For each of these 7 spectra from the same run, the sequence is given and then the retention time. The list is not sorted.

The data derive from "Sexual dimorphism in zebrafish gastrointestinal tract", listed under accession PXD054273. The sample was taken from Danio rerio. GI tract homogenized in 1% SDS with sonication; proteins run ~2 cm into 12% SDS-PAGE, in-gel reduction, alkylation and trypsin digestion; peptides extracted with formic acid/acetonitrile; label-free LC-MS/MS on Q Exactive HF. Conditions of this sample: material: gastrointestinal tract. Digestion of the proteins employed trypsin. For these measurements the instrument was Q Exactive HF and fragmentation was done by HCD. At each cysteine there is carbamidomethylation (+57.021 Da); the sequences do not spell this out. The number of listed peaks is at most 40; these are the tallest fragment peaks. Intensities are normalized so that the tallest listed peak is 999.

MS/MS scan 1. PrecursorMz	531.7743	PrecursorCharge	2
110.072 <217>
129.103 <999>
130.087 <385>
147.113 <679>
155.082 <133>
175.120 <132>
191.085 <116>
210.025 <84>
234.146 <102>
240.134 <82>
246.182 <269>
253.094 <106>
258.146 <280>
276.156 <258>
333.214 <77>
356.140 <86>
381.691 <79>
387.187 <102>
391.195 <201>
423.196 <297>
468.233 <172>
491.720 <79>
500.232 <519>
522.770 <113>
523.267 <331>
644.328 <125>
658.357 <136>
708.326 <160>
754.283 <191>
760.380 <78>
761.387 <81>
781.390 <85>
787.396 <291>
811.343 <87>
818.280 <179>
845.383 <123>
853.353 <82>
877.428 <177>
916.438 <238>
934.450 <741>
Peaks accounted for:
147.11	y1 +K
276.16	y2 +E
877.43	y9
934.45	y10 +G
658.36	b8
787.40	b9 +E
916.44	b10 +E
129.10	y1-H2O
130.09	y1-NH3
258.15	y2-H2O
387.19	y3-H2O
522.77	p-H2O²⁺
523.27	p-NH3²⁺
Matches:
- KGGGSGTLEEK, firm
Further peaks fit a co-eluting peptide: M[+15.9949]AHAM[+15.9949]DEVK (2+), giving y2 246.18, b3 356.14, y6 708.33, b7 818.28, y7 845.38
Elution time: 5.7 minutes

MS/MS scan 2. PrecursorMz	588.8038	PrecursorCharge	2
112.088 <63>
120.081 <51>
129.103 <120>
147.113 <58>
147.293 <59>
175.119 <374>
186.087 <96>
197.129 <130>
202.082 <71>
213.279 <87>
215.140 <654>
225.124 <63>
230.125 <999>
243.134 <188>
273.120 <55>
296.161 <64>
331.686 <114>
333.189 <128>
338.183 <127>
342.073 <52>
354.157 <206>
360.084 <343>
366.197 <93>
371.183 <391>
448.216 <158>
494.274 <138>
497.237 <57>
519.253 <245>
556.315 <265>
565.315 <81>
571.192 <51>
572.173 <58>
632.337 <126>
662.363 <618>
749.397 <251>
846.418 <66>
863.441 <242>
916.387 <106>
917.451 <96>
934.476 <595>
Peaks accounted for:
175.12	y1 +R
338.18	y2 +Y
494.27	y4 +GV
565.32	y5 +A
662.36	y6 +P
331.69	y6²⁺
749.40	y7 +S
863.44	y8 +N
934.48	y9 +A
243.13	b2 +EI
366.20	y7-H2O²⁺
846.42	y8-NH3
917.45	y9-NH3
225.12	b2-H2O
296.16	b3-H2O
497.24	b5-H2O
215.14	a2
186.09	internal-AN
202.08	internal-NS
273.12	internal-ANS
112.09	Imm-R-NH3
Matches:
- EIANSPAGVYR, firm
Elution time: 17.9 minutes

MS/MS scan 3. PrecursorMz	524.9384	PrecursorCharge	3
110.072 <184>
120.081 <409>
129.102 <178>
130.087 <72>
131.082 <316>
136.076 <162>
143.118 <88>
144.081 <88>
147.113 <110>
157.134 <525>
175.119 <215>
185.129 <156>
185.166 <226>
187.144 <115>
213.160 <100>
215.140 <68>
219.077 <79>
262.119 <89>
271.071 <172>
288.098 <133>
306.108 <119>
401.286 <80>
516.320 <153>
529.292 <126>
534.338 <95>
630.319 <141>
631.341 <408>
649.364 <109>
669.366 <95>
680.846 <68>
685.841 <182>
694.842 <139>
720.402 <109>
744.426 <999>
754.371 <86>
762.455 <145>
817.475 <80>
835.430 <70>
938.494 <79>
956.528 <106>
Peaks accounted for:
175.12	y1 +R
534.34	y4 +LFV
649.36	y5 +D
762.46	y6 +L
956.53	y8 +GH
529.29	y9²⁺ +T
630.32	y11²⁺ +SD
694.84	y12²⁺ +E
185.13	b2 +AL
685.84	y12-H2O²⁺
157.13	a2
110.07	Imm-H
120.08	Imm-F
Matches:
- ALESDTGHLDLFVR, firm
Elution time: 56.9 minutes

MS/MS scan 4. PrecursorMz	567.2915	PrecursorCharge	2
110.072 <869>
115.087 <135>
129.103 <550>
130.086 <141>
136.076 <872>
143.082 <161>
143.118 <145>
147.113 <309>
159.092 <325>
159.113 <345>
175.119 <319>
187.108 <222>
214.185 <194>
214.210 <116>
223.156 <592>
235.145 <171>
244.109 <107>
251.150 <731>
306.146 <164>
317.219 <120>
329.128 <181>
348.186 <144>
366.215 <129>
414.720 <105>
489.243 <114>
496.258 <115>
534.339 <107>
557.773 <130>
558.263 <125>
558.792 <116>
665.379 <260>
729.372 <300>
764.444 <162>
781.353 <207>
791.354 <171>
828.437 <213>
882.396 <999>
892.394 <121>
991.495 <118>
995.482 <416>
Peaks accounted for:
147.11	y1 +K
317.22	y3 +GL
729.37	y6 +M[+15.9949]QH
828.44	y7 +V
414.72	y7²⁺
991.50	y8 +Y
496.26	y8²⁺
143.08	b2 +AA
306.15	b3 +Y
129.10	y1-H2O
130.09	y1-NH3
764.44	y7-CH4SO
115.09	a2
110.07	Imm-H
136.08	Imm-Y
Matches:
- AAYVM[+15.9949]QHGLK, firm
Further peaks fit a co-eluting peptide: HLTYENAER (2+), giving y1 175.12, b2 251.15, y4 489.24, y6 781.35, y7 882.40, y8 995.48
Elution time: 9.7 minutes

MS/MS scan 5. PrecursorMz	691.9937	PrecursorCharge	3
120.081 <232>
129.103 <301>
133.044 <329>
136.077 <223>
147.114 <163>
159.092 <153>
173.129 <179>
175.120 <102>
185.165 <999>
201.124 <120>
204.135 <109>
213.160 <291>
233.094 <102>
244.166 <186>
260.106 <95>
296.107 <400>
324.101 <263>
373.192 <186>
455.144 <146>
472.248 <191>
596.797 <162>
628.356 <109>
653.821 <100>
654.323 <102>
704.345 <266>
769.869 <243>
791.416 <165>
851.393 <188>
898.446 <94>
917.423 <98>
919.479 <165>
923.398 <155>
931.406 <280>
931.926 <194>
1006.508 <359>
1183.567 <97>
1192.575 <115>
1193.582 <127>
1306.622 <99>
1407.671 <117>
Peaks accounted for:
147.11	y1 +K
204.14	y2 +G
472.25	y5 +PGN
628.36	y6 +R
791.42	y7 +Y
919.48	y8 +Q
1006.51	y9 +S
1192.58	y10 +W
596.80	y10²⁺
1306.62	y11 +N
653.82	y11²⁺
1407.67	y12 +T
704.35	y12²⁺
769.87	y13²⁺ +M
851.39	y14²⁺ +Y
931.41	y15²⁺ +C
213.16	b2 +LV
373.19	b3 +C
129.10	y1-H2O
185.17	a2
233.09	internal-MT
260.11	internal-VC
296.11	internal-CY-CO
324.10	internal-CY
455.14	internal-CYM
133.04	Imm-C(cam)
136.08	Imm-Y
159.09	Imm-W
654.32	y11²⁺ isotope
1193.58	y10 isotope
Matches:
- LVCYMTNWSQYRPGNGK, firm
Elution time: 56.6 minutes

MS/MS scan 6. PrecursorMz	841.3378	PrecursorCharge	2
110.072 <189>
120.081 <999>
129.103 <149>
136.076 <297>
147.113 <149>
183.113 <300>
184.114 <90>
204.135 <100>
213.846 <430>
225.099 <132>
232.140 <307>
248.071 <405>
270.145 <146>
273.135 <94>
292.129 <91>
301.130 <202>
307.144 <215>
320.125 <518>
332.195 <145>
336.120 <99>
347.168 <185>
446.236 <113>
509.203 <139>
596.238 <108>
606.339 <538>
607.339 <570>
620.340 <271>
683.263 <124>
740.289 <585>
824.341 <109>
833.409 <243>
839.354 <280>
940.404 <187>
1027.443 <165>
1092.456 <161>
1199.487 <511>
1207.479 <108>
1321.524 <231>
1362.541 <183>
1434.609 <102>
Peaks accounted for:
147.11	y1 +K
307.14	y2 +C
509.20	y4 +SD
596.24	y5 +S
683.26	y6 +S
740.29	y7 +G
839.35	y8 +V
940.40	y9 +T
1027.44	y10 +S
1199.49	y12 +GD
1362.54	y13 +Y
320.13	b3 +DGF
129.10	y1-H2O
292.13	a3
336.12	internal-YGD
120.08	Imm-F
136.08	Imm-Y
Matches:
- DGFYGDSTVGSSSDCK, firm
Elution time: 26.5 minutes

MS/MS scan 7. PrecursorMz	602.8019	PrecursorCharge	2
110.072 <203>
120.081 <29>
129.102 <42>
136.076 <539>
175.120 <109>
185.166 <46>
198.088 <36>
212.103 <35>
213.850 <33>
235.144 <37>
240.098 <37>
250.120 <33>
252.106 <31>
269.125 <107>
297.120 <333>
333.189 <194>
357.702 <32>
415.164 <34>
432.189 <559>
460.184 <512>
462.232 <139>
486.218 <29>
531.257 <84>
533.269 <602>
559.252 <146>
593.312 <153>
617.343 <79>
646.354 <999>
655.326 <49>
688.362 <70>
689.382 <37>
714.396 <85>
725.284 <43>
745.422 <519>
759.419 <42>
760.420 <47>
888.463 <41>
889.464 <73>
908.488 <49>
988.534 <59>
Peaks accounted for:
175.12	y1 +R
333.19	y3 +GT
462.23	y4 +E
533.27	y5 +A
646.35	y6 +I
745.42	y7 +V
908.49	y8 +Y
240.10	b3 +[-17.0265]-QAG
297.12	b4 +G
460.18	b5 +Y
559.25	b6 +V
212.10	a3
269.13	a4
432.19	a5
531.26	a6
136.08	Imm-Y
Matches:
- [-17.0265]-QAGGYVIAEGTR, firm
Elution time: 39.8 minutes